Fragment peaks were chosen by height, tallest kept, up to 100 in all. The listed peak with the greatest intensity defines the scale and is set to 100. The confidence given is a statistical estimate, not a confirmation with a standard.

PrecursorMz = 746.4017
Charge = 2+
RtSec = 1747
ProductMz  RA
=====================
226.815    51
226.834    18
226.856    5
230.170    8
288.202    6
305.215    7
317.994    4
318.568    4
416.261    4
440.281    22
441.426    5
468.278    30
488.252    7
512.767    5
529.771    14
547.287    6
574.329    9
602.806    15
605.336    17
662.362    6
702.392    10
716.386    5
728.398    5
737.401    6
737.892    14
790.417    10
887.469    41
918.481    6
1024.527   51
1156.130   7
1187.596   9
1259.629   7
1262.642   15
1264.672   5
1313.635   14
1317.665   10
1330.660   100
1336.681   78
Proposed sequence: [TMTpro]-YHGQQGTQIR
Confidence: 99%
Elemental formula: C58[13C]7H103N19[15N]2O19; Calculated monoisotopic mass: 1490.7915 Da; Share of listed intensity explained: 44%; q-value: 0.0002; From protein: PLD phosphodiesterase domain-containing protein (Bd1257, Q6MNJ6); Residues: 374-383; Taxon: Bdellovibrio bacteriovorus; Precursor neutral mass: 1490.789 Da
Ions assigned: 288.20 is y2, 305.22 is intact tag, 416.26 is y3, 440.28 is a1, 468.28 is b1, 488.25 is b6++, 512.77 is y9++, 529.77 is b7-H2O++, 574.33 is y5, 602.81 is b8++, 605.34 is b2, 662.36 is b3, 702.39 is y6, 737.40 is prec-H2O++, 737.89 is prec-NH3++, 790.42 is b4, 887.47 is y8, 918.48 is b5, 1024.53 is y9

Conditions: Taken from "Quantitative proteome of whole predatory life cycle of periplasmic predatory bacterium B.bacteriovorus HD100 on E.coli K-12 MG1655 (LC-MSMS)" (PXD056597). Taxon: Bdellovibrio bacteriovorus HD100. Sample conditions: strain: HD100 and K-12 MG1655; material: cell pellet; genotype: wild type; medium: Ca/HEPES buffer. Digested with trypsin. Source instrument: Orbitrap Fusion Lumos.